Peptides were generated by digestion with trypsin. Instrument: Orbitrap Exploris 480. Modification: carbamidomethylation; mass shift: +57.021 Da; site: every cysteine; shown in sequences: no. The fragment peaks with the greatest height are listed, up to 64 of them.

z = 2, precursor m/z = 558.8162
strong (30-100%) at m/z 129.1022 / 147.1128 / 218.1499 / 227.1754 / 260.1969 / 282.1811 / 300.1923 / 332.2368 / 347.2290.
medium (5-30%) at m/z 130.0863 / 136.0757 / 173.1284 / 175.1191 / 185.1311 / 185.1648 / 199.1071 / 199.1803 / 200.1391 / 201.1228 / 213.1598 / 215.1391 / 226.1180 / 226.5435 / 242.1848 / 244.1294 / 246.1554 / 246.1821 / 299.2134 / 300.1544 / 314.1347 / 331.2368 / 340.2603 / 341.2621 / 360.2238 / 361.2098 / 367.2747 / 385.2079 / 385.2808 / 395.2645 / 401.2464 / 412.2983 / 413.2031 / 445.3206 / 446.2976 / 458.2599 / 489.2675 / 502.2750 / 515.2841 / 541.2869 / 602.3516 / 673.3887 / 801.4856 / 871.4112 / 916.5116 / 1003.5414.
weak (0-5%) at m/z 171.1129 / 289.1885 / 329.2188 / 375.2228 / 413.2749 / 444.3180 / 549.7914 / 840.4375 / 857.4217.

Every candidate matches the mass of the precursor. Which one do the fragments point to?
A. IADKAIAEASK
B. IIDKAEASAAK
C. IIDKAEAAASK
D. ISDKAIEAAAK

D
b and y ion matches: 5 for A, 6 for B, 4 for C and 14 for D.

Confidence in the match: confident, 99%
Annotated peaks:
m/z 129.1022: y1-H2O+
m/z 130.0863: y1-NH3+
m/z 147.1128: y1+
m/z 173.1284: a2+
m/z 200.1391: y2-H2O+
m/z 201.1228: b2+
m/z 218.1499: y2+
m/z 289.1885: y3+
m/z 360.2238: y4+
m/z 385.2079: internal-AIEA
m/z 401.2464: y8++
m/z 489.2675: y5+
m/z 502.2750: y10++
m/z 515.2841: b5+
m/z 602.3516: y6+
m/z 673.3887: y7+
m/z 801.4856: y8+
m/z 916.5116: y9+
m/z 1003.5414: y10+